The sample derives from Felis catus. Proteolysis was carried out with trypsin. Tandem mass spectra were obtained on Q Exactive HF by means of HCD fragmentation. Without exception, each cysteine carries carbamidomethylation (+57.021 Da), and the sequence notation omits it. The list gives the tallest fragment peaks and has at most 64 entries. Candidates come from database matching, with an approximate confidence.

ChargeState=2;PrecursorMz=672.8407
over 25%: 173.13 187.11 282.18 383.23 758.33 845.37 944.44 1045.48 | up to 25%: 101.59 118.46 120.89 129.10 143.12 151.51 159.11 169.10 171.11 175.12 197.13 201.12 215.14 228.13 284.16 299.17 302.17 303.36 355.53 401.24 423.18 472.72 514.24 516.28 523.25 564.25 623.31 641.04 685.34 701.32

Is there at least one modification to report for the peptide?
No, none to report.

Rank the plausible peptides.
VSLTVSGHTCQR [very strong, 99%]

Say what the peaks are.
845.37: y7; 944.44: y8; 758.33: y6; 1045.48: y9; 282.18: b3-H2O; 173.13: internal SL-CO; 383.23: b4-H2O; 187.11: b2; 284.16: internal SLT-H2O; 564.25: y4; 201.12: internal SL; 175.12: y1; 159.11: a2; 401.24: b4; 701.32: y5; 215.14: internal LT; 302.17: internal SLT; 514.24: y9-H2O++; 472.72: y8++; 623.31: y11++; 423.18: y7++; 197.13: internal LT-H2O; 523.25: y9++; 169.10: b2-H2O

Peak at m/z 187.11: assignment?
m/z 187.11, ion b2, the first 2 residues (VS), charge 1+.

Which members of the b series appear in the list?
b2 and b4.

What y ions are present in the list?
y1, y4, y5, y6, y7, y8, y9 and y11.